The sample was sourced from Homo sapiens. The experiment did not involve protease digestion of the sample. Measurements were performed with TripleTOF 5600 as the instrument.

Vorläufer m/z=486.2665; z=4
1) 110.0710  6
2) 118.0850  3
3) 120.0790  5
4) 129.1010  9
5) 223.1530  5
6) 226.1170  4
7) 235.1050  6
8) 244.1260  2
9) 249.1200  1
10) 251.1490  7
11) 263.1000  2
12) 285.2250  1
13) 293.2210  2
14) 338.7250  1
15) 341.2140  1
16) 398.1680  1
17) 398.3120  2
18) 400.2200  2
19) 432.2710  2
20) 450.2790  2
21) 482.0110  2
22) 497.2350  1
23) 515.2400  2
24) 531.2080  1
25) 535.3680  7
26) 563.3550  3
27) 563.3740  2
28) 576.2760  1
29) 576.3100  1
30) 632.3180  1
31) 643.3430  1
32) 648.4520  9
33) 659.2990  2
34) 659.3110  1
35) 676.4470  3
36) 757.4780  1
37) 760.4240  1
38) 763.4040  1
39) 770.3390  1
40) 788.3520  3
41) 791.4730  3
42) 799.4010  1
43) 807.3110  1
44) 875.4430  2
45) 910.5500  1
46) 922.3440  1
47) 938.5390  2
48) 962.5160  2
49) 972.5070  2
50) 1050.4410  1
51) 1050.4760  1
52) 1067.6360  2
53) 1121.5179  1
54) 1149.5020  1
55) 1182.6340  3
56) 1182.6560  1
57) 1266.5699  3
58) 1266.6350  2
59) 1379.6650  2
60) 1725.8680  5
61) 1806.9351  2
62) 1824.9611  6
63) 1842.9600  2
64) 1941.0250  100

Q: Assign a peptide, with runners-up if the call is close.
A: {"HLKALLDFEDKDGDKVV": "near certain, 99%"}

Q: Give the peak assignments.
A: 118.09 = y1 | 632.32 = y6 | 760.42 = y7 | 875.44 = y8 | 576.28 = y10^2+ | 1266.57 = y11 | 1379.67 = y12 | 251.15 = b2 | 450.28 = b4 | 563.37 = b5 | 676.45 = b6 | 338.73 = b6^2+ | 791.47 = b7 | 938.54 = b8 | 1182.63 = b10 | 799.40 = b14^2+ | 1725.87 = b15 | 1824.96 = b16 | 432.27 = b4-H2O | 1806.94 = b16-H2O | 223.15 = a2 | 535.37 = a5 | 648.45 = a6 | 910.55 = a8 | 482.01 = precursor-NH3^4+ | 400.22 = GDKV internal | 110.07 = Imm-H | 120.08 = Imm-F

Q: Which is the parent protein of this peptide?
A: Major vault protein (MVP, Q14764), residues 122 to 138.